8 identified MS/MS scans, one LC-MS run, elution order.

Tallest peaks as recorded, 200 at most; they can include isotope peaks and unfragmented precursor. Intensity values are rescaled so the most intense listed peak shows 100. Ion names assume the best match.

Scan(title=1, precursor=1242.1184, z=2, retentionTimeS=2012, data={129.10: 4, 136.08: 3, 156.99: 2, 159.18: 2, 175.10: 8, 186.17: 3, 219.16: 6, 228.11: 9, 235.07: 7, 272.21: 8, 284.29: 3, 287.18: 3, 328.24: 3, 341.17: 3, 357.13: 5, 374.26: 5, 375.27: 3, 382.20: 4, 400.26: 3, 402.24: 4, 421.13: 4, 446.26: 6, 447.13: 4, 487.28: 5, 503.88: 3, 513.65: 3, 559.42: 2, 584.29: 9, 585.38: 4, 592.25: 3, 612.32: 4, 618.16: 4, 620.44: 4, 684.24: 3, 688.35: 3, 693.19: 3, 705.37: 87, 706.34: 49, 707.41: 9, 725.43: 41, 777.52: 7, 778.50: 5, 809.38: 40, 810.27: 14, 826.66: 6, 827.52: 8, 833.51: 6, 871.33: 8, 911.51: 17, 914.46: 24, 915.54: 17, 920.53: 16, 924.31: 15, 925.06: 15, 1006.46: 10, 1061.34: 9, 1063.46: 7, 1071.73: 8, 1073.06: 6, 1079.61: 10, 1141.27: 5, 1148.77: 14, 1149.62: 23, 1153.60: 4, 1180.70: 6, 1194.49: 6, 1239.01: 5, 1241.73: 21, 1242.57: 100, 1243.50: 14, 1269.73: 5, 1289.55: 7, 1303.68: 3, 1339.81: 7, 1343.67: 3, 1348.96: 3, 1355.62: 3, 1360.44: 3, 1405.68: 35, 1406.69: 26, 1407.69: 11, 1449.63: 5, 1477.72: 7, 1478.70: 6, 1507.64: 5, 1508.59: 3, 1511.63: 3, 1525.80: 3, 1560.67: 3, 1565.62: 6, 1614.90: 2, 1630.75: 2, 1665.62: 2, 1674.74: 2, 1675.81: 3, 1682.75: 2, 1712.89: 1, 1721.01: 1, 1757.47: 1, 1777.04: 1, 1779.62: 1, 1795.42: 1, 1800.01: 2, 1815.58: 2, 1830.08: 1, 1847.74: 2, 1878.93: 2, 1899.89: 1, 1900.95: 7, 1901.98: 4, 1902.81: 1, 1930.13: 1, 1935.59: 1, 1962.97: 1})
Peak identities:
y1 175.10
y3 400.26
y4 487.28
y5 584.29
y8 809.38
y9 924.31
y14 1477.72
y18 1847.74
b3 284.29
b4 421.13
b7 693.19
b10 1006.46
b16 1674.74
b19 1899.89
y3-H2O 382.20
b6-H2O 618.16
a2 159.18
y5 M+1 585.38
y8 M+1 810.27
y14 M+1 1478.70
Candidate: SVPHTNGLLSPQQAEDPGAPSPQR
Conf.: near certain, 99%

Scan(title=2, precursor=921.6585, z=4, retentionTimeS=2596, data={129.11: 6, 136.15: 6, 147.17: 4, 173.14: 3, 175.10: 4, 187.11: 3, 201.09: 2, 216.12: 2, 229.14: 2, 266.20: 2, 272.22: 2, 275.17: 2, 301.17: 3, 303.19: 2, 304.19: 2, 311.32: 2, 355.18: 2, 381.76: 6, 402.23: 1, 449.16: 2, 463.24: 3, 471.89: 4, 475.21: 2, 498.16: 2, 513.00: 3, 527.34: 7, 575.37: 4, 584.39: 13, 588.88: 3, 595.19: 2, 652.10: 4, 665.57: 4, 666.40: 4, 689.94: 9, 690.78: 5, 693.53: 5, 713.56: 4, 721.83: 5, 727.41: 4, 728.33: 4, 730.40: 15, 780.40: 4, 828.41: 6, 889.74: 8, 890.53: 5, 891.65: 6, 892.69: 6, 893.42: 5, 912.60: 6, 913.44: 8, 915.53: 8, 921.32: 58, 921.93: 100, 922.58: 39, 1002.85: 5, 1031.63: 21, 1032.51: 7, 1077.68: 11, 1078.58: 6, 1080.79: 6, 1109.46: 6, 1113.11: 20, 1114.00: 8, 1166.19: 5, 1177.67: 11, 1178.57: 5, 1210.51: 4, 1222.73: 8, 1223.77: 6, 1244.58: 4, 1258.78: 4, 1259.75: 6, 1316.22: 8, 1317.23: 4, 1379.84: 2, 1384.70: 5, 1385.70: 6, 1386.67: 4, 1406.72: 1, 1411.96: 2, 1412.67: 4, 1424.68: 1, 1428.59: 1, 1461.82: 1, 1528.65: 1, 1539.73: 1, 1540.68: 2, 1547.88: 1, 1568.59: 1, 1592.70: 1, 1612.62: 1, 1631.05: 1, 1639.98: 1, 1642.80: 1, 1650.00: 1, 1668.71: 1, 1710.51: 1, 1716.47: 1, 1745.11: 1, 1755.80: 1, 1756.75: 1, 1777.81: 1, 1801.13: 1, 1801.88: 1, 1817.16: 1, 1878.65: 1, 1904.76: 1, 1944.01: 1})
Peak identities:
y1 175.10
y12++ 727.41
y13 1568.59
y14++ 828.41
y17++ 1002.85
y18++ 1031.63
y19++ 1113.11
y20++ 1177.67
y22++ 1316.22
y24++ 1461.82
b6++ 381.76
b7++ 463.24
b8++ 527.34
b9++ 584.39
b11++ 730.40
y16-H2O++ 912.60
a1 129.11
a2 266.20
immonium Y 136.15
Candidate: RHTHDDYQNYEYGYSVSDRQQFVGEFTGER
Conf.: near certain, 98%

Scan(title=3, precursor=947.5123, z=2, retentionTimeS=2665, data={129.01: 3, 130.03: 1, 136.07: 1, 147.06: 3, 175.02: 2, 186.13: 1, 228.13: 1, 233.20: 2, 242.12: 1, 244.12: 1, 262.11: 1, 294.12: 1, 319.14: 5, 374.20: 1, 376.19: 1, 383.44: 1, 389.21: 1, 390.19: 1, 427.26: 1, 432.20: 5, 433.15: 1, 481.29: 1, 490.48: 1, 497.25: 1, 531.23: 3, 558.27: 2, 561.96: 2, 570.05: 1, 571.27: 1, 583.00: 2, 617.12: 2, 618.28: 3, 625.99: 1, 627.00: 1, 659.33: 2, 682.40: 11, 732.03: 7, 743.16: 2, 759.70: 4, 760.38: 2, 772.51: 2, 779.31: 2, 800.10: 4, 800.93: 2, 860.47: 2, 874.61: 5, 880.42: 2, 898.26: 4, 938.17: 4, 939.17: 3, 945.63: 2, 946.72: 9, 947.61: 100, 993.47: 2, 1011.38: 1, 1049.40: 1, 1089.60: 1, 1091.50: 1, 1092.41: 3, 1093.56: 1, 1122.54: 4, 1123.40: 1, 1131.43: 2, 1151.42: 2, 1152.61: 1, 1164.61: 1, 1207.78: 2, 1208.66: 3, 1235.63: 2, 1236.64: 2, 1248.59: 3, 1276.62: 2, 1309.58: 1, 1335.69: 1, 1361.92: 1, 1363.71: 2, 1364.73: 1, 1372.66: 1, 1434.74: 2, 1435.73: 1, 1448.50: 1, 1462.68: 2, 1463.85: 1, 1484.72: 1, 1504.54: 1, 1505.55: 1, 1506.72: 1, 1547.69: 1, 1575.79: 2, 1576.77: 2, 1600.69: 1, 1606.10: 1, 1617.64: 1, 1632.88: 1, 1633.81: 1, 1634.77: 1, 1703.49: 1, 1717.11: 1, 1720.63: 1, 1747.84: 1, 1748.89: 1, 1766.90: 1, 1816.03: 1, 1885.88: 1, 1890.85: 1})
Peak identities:
y1 147.06
y2 262.11
y3 319.14
y4 432.20
y5 531.23
y6 659.33
y7 772.51
y13++ 759.70
y14 1633.81
b3 376.19
b7 880.42
b8 993.47
b8++ 497.25
b9 1122.54
b9++ 561.96
b10 1235.63
b10++ 618.28
b11 1363.71
b11++ 682.40
b12 1462.68
b12++ 732.03
b13 1575.79
b14 1632.88
b15 1747.84
y1-H2O 129.01
a2 233.20
a11 1335.69
a12 1434.74
a13 1547.69
prec-H2O++ 938.17
y4 M+1 433.15
b9 M+1 1123.40
b10 M+1 1236.64
b11 M+1 1364.73
b12 M+1 1463.85
b13 M+1 1576.77
y14 M+1 1634.77
b15 M+1 1748.89
Candidate: FIDNPRHIEIQVLGDK
Conf.: near certain, 99%

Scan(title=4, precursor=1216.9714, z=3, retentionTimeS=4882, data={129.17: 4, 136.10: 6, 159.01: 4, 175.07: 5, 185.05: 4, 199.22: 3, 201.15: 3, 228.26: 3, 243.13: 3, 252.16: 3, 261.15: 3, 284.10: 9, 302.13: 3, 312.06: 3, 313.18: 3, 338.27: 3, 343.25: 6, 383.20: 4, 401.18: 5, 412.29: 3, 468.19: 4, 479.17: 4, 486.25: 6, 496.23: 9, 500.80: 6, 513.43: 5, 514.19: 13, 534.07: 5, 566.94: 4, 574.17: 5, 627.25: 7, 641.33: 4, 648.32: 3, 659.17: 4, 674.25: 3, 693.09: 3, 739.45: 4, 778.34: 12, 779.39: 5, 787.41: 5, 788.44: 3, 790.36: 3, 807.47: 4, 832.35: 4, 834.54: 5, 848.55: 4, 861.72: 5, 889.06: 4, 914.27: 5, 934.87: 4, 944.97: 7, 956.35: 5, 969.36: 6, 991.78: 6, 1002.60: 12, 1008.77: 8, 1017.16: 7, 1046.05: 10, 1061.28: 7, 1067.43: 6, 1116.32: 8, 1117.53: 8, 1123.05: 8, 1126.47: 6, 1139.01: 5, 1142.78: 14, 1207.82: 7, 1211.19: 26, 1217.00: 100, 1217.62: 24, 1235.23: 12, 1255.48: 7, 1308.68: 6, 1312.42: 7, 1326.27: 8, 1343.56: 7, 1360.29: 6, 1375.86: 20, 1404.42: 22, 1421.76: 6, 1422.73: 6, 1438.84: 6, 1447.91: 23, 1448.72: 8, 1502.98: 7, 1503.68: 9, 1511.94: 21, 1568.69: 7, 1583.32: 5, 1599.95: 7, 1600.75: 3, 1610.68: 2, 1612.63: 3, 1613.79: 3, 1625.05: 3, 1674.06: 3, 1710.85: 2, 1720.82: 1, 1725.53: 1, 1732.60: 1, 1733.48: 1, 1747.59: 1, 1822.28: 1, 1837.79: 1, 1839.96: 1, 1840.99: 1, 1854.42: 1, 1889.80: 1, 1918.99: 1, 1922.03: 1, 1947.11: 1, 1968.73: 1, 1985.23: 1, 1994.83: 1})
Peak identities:
y1 175.07
y12++ 674.25
y19++ 1017.16
y21++ 1123.05
y23++ 1235.23
y24+++ 861.72
y26++ 1375.86
y27++ 1404.42
y28++ 1447.91
y29++ 1511.94
y30++ 1568.69
y30+++ 1046.05
y31++ 1625.05
y32+++ 1117.53
y33++ 1732.60
b2 185.05
b4 401.18
b5 514.19
b6 627.25
b11 1067.43
b20++ 1002.60
b27+++ 914.27
b33++ 1674.06
y28-H2O++ 1438.84
b4-H2O 383.20
b5-H2O 496.23
b23-H2O++ 1142.78
b32-H2O++ 1583.32
a5 486.25
prec-H2O+++ 1211.19
immonium Y 136.10
Candidate: ALDTLIQSGPALSHLVSQTAAQVGRPQAPMGSYQR
Conf.: very likely, 90%

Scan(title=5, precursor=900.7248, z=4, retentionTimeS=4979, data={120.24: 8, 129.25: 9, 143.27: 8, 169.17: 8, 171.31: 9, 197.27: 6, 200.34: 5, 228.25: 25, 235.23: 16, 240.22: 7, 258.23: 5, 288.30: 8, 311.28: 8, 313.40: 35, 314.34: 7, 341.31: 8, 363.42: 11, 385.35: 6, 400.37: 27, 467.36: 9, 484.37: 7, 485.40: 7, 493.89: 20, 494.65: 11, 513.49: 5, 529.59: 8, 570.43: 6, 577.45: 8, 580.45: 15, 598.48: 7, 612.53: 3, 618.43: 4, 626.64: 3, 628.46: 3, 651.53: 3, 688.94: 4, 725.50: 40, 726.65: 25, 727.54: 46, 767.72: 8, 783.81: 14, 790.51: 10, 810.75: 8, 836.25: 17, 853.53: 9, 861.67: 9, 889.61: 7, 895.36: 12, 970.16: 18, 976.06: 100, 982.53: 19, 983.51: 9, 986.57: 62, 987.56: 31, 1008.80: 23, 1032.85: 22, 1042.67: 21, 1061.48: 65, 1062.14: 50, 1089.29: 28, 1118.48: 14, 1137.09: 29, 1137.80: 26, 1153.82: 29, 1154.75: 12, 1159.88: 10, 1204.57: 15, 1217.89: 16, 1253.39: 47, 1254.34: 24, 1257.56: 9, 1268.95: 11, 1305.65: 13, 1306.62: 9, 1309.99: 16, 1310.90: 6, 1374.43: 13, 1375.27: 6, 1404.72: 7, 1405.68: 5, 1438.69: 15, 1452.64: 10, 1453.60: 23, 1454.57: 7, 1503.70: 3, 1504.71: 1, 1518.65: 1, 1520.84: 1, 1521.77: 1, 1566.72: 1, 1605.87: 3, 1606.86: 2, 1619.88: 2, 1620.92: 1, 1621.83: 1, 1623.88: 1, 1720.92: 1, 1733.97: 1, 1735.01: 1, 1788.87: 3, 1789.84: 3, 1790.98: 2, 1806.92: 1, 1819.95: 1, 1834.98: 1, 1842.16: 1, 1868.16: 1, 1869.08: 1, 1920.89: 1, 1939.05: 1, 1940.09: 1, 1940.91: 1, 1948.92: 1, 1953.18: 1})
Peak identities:
y3 400.37
y4++ 258.23
y5 628.46
y6 725.50
y6++ 363.42
y7 853.53
y8 982.53
y20+++ 783.81
b2 143.27
b9++ 513.49
b11++ 577.45
b18++ 976.06
b19++ 1032.85
b19+++ 688.94
b20++ 1089.29
b22++ 1217.89
b24++ 1309.99
b25++ 1374.43
b26++ 1438.69
a3 228.25
b21++ or b11 1153.82
y8 M+1 983.51
Candidate: AAIDQQLREAGVEEQGRVLIEQAIEQPLDPQR
Conf.: near certain, 98%

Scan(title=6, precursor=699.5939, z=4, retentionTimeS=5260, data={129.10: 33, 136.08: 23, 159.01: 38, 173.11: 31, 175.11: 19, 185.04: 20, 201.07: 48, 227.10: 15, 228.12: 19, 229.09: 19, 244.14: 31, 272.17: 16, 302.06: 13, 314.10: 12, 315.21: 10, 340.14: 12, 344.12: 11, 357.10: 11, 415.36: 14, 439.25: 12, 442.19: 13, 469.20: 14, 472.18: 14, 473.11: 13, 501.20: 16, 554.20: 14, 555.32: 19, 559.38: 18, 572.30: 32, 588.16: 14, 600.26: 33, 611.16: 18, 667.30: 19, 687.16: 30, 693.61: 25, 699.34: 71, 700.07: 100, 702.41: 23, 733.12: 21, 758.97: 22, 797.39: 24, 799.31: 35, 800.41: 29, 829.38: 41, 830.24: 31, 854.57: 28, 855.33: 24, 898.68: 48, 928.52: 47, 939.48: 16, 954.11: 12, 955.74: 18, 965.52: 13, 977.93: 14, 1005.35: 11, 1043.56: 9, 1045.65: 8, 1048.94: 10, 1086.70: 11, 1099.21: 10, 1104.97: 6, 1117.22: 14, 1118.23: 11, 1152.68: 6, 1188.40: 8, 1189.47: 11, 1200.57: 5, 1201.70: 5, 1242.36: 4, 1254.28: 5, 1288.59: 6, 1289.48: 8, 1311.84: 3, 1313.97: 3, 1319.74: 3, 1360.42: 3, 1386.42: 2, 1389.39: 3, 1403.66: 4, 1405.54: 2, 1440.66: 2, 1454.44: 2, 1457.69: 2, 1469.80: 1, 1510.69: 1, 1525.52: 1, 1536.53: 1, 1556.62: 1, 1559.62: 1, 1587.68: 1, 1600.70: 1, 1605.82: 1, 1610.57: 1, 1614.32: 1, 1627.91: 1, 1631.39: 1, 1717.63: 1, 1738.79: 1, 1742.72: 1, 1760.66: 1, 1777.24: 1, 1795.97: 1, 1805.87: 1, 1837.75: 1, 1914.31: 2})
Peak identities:
y1 175.11
y5 572.30
y6 687.16
y6++ 344.12
y7 800.41
y10 1086.70
y12 1288.59
y13 1403.66
y13++ 702.41
y16 1795.97
y16++ 898.68
y17++ 955.74
y18++ 1048.94
b2 201.07
b3 314.10
b5 472.18
b6 600.26
b17-H2O++ 954.11
b22-H2O++ 1188.40
a2 173.11
a4 357.10
immonium W 159.01
Candidate: SLIASQVWDMNFDSDTNAIDVAVKR
Conf.: near certain, 99%

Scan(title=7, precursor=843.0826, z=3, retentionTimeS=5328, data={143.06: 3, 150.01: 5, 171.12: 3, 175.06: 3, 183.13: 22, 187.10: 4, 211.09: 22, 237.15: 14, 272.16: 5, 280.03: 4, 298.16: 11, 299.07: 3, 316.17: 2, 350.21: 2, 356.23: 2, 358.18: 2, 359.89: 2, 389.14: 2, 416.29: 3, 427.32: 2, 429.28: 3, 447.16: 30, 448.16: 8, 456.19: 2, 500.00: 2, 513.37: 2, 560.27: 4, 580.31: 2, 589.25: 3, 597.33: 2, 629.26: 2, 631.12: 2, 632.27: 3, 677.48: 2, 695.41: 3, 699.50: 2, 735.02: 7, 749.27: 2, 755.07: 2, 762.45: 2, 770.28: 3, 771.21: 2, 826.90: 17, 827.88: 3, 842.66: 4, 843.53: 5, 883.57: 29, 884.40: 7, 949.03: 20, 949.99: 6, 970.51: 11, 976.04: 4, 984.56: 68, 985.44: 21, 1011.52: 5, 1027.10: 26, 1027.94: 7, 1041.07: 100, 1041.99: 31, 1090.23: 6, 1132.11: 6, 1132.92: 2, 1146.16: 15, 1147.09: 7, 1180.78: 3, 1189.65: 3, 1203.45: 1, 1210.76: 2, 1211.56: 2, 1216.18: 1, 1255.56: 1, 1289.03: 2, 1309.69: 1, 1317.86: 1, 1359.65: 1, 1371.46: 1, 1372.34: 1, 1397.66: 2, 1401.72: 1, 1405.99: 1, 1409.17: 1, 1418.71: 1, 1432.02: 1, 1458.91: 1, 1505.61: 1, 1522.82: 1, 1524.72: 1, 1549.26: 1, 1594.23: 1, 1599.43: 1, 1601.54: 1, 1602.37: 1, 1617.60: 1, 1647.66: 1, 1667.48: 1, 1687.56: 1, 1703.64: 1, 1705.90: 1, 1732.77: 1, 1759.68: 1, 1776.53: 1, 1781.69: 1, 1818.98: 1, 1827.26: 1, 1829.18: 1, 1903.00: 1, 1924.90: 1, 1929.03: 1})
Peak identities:
y1 150.01
y2 237.15
y3 350.21
y4 447.16
y5 560.27
b8 1011.52
b12++ 735.02
b13++ 770.28
b14++ 826.90
b15++ 883.57
b16++ 949.03
b17++ 984.56
b18++ 1041.07
b20++ 1146.16
b21++ 1189.65
y4-H2O 429.28
y9-H2O 970.51
b3-H2O 416.29
b21-H2O++ 1180.78
y4 M+1 448.16
Candidate: RNYYPTTDGREDAIIMALPISM
Conf.: near certain, 99%

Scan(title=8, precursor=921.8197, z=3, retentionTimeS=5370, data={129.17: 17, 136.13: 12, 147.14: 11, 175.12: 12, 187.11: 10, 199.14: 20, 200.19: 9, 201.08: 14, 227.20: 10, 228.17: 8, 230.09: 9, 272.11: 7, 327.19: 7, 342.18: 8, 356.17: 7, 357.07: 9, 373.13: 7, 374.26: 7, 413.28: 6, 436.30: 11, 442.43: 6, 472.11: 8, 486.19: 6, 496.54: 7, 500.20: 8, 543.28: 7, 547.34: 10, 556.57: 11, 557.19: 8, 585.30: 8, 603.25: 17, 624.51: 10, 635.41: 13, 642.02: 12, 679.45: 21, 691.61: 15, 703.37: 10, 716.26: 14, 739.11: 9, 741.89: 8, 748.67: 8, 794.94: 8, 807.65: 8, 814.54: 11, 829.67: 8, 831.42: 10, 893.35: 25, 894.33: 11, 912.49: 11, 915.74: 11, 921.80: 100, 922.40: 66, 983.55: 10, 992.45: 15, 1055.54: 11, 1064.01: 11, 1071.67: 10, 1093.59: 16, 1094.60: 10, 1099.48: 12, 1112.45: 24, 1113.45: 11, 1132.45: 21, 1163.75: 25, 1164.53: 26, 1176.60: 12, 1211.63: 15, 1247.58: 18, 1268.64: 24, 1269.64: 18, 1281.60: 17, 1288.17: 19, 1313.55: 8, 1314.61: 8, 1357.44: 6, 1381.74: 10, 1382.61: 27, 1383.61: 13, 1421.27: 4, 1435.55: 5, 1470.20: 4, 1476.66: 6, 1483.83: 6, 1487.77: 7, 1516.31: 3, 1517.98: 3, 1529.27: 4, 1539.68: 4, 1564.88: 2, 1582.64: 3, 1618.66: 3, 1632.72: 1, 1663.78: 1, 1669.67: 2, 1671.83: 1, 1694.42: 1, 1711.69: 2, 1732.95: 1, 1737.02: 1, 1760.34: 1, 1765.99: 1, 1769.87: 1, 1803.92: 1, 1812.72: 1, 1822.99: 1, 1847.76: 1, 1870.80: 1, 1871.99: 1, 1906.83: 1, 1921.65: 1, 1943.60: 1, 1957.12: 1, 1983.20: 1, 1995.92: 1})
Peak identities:
y1 175.12
y4 436.30
y8 893.35
y9 992.45
y10 1093.59
y10++ 547.34
y12 1281.60
y13 1382.61
y14++ 748.67
y20+++ 679.45
y23+++ 807.65
b8 912.49
b10 1112.45
b10++ 557.19
b11 1211.63
b13 1381.74
b14++ 741.89
b15 1539.68
b18 1870.80
b22++ 1164.53
a2 201.08
b13++ or y13++ 691.61
b12 or y24++ 1268.64
prec-H2O+++ 915.74
y8 M+1 894.33
y10 M+1 1094.60
b10 M+1 1113.45
y13 M+1 1383.61
b18 M+1 1871.99
Candidate: LDDVREALAEVGITGMTVTEVKGFGR
Conf.: near certain, 99%

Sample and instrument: Cleaved with trypsin. The fragmentation method was HCD, and the measurements were made on Orbitrap Fusion. Low-resolution MS/MS; allow 0.5 m/z on fragment masses.